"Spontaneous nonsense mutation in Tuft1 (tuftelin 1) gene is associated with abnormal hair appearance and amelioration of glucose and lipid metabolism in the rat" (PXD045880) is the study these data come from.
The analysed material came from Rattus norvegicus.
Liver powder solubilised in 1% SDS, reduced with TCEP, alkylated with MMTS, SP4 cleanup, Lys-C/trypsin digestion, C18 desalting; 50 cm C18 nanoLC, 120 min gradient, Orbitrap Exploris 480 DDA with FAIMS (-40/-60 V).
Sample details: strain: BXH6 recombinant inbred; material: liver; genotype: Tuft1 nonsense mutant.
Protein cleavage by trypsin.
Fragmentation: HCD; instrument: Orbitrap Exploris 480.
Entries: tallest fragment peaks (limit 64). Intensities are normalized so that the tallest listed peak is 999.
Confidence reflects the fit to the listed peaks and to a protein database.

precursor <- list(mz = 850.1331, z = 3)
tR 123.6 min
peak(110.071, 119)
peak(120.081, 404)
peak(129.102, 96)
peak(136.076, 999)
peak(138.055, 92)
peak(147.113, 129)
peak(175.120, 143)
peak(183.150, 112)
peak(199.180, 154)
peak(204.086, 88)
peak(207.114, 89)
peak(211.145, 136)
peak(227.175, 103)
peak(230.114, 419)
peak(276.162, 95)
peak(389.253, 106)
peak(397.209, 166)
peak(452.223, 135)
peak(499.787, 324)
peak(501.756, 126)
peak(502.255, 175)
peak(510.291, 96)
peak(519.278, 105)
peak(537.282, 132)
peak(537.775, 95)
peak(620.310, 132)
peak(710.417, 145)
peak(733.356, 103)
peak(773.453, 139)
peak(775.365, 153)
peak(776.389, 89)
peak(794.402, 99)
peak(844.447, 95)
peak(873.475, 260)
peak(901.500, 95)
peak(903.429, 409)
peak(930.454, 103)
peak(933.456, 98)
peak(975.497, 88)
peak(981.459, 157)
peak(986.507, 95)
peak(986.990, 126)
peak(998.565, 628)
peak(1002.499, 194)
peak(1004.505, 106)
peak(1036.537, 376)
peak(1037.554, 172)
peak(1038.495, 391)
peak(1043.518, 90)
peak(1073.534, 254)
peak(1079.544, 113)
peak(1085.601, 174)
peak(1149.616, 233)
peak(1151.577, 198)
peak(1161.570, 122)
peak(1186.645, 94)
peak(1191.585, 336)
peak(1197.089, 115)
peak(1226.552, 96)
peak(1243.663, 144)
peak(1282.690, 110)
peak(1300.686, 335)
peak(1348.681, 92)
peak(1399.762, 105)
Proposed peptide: TPLIADVYYIVGGTSPQEGVVITR (confident)
Elemental formula: C116H186N28O36; Monoisotopic mass: 2547.3585 Da; Share of listed intensity explained: 41%; Backbone bonds with an ion: 14 of 23; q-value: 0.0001
Fragment annotation:
175.120,y1
276.162,y2
389.253,y3
773.453,y7
901.500,y8
998.565,y9
499.787,y9^2
1085.601,y10
1186.645,y11
1243.663,y12
1300.686,y13
1399.762,y14
710.417,b7
873.475,b8
1036.537,b9
1149.616,b10
1282.690,y13-18
844.447,p-17^3
510.291,int. PLIAD
136.076,immonium Y